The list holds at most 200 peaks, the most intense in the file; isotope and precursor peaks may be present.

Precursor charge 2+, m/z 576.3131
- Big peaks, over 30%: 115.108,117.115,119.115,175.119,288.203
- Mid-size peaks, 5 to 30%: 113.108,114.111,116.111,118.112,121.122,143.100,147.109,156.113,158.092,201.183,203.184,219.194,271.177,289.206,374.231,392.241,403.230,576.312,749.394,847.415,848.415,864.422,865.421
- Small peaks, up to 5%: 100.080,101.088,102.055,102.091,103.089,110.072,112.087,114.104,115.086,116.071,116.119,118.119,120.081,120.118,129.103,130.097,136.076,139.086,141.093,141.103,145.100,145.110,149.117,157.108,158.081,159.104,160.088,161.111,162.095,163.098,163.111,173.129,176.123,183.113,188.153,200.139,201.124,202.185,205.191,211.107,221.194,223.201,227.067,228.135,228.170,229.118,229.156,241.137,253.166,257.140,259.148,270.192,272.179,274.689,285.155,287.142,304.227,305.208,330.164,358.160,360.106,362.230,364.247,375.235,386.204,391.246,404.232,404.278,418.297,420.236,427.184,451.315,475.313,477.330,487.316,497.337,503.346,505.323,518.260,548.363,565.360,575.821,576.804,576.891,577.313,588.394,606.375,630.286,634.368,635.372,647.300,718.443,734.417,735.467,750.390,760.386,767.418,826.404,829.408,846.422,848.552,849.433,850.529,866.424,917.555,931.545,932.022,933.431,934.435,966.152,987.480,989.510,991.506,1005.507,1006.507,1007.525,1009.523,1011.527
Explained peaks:
y1	175.12
y2	288.20
y3	403.23
y4	518.26
y5	647.30
y6	760.39
b1	392.24
b2	505.32
b3	634.37
b4	749.39
b5	864.42
y1-H2O	157.11
y1-NH3	158.09
y2-H2O	270.19
y2-NH3	271.18
y3-NH3	386.20
b2-H2O	487.32
b5-H2O	846.42
a1	364.25
a2	477.33
a3	606.38
parent 2+	576.31
int(DI-CO)	201.12
int(DI)	229.12
int(LED)	358.16
int(EDD)	360.11
immonium E	102.06
immonium R-NH3	112.09
tag reporter	113.11
tag reporter	114.10
tag reporter	114.11
tag reporter	115.11
tag reporter	116.11
tag reporter	116.12
tag reporter	117.12
tag reporter	118.11
tag reporter	118.12
tag reporter	119.12
tag reporter	120.12
tag reporter	121.12
y1 isotope	176.12
y2-NH3 isotope	272.18
y2 isotope	289.21
y3 isotope	404.23
b3 isotope	635.37
b5 isotope	865.42
b5 2nd isotope	866.42
Proposed sequence: (+304.21)-SLEDDIR (99%)
PTMs: an iTRAQ 8-plex tag on the N-terminus
Calculated mass: 1150.6137 Da
Error: -1.8 ppm
Explained intensity: 71%
Backbone bonds with an ion: 6 of 6
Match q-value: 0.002
Protein match: Annexin A4 (ANXA4, P09525)
Protein's organism: Homo sapiens
Order taken from the database: none

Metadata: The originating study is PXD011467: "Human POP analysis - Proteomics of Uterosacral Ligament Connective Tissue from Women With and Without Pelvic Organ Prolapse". This sample is of Homo sapiens origin. Sample details: material: uterosacral ligament connective tissue. Peptides were produced with trypsin as the protease. Recorded on Q Exactive.